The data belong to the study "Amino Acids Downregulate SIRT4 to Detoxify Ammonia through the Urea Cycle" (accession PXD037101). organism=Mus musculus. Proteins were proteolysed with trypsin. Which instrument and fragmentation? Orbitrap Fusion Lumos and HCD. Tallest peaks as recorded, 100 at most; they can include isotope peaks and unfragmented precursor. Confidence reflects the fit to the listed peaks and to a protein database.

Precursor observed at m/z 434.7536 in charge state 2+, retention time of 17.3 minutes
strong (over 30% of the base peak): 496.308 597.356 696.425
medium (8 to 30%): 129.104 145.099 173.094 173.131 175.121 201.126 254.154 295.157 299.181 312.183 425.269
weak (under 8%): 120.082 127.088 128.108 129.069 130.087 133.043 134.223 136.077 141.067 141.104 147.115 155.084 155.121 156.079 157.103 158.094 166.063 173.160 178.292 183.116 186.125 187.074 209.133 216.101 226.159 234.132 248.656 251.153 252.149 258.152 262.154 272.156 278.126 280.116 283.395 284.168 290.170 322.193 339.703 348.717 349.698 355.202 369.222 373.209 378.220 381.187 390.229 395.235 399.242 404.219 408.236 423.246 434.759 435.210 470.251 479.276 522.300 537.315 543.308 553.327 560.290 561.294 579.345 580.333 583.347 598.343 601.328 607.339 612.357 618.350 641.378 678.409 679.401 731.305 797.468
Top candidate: ATVTALHR, probability 99%
Mods: none | Elemental formula: C37H65N13O11 | Calculated mass: 867.4926 Da | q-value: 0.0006 | Neutral mass: 867.493 Da | Peptide ends: one end was not made by the enzyme
Annotation: 145.099 = a2, 155.084 = b2-H2O, 158.094 = y1-NH3, 173.094 = b2, 173.131 = int TV-CO, 175.121 = y1, 183.116 = int TV-H2O, 201.126 = int TV, 248.656 = y4++, 251.153 = int LH, 254.154 = b3-H2O, 295.157 = y2-NH3, 299.181 = y5++, 312.183 = y2, 322.193 = int ALH, 348.717 = y6++, 355.202 = b4-H2O, 373.209 = b4, 390.229 = y7-H2O++, 399.242 = y7++, 408.236 = y3-NH3, 425.269 = y3, 434.759 = precursor++, 479.276 = y4-NH3, 496.308 = y4, 579.345 = y5-H2O, 580.333 = y5-NH3, 597.356 = y5, 678.409 = y6-H2O, 679.401 = y6-NH3, 696.425 = y6, 797.468 = y7